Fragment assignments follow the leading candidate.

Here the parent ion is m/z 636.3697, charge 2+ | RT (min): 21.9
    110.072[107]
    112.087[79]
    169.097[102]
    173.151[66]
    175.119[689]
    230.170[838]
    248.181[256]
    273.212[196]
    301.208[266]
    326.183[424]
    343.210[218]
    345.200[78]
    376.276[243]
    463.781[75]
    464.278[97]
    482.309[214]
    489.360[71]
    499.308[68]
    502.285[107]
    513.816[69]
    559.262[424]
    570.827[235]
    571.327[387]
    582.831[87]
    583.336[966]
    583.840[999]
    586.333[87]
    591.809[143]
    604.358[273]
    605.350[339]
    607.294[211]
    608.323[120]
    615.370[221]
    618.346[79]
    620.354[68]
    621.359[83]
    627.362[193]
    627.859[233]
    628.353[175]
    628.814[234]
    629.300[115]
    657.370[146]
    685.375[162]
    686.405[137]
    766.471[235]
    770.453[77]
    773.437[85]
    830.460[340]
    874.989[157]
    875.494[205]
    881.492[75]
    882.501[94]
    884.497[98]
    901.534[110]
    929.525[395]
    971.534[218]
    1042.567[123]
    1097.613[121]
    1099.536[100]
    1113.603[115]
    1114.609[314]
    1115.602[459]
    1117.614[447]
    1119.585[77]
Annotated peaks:
ion	m/z
y1 +R	175.119
y3 +PA	343.210
y6 +SGV	586.333
y7 +A	657.370
y8 +L	770.453
y9 +N	884.497
y10 +S	971.534
b1 +[+229.1629]-A	301.208
b3 +SN	502.285
b4 +L	615.370
b5 +A	686.405
b6 +S	773.437
b7 +G	830.460
b8 +V	929.525
b10 +PA	1097.613
y3-NH3	326.183
a1	273.212
a8	901.534
parent-H2O++	627.362
parent-NH3++	627.859
imm R-NH3	112.087
whole tag	230.170
Proposed peptide: [+229.1629]-ASNLASGVPAR
Estimated confidence: 0.99
Close rivals: -
Molecular formula: C51[13C]4H95N16[15N]O17 | Mass error: +4.1 ppm | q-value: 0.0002 | Measured neutral mass: 1270.725 Da

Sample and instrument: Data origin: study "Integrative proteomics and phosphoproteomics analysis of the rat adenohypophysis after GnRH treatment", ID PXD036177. The sample analysed here came from Rattus norvegicus. The sample: material: adenohypophysis; multiplexed conditions: negative control and GnRH (gonadorelin) treated. Protease: trypsin. Precursors were fragmented using HCD; instrument: Q Exactive HF.